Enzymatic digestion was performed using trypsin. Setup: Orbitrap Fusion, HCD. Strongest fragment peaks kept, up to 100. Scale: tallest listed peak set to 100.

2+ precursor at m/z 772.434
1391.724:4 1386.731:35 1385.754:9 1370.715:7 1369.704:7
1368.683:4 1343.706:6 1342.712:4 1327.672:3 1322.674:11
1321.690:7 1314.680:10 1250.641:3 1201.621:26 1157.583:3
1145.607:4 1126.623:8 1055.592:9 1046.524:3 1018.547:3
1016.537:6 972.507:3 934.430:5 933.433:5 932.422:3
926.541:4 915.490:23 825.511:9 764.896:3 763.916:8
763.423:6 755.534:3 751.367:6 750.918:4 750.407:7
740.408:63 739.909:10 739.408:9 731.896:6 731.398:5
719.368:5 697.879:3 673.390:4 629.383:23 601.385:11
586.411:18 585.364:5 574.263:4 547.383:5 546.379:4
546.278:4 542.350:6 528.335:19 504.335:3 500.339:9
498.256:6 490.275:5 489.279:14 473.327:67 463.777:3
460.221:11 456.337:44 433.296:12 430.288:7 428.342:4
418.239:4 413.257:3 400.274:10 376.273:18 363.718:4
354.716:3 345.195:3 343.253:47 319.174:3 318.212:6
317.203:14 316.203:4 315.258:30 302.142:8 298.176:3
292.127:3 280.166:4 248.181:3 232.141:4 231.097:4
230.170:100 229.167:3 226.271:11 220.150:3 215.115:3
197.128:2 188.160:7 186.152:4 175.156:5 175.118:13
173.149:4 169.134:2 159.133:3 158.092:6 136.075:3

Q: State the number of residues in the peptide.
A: Residues: 13.

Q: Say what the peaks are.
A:
158.092 → y1-NH3+
175.118 → y1+
215.115 → y2-NH3+
230.170 → cleaved tag
232.141 → y2+
280.166 → internal TPV-H2O
298.176 → internal TPV
302.142 → y3-NH3+
315.258 → a1+
319.174 → y3+
343.253 → b1+
400.274 → b2+
418.239 → y4+
489.279 → y5+
498.256 → internal PVTEA
500.339 → a3+
528.335 → b3+
601.385 → a4+
629.383 → b4+
719.368 → y7+
763.423 → p-H2O++
763.916 → p-NH3++
825.511 → b6+
915.490 → y9+
926.541 → b7+
1016.537 → y10+
1055.592 → b8+
1126.623 → b9+
1201.621 → y12+

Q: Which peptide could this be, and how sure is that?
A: [TMT6plex]-LGQTPVTEAVSGR, probability 0.99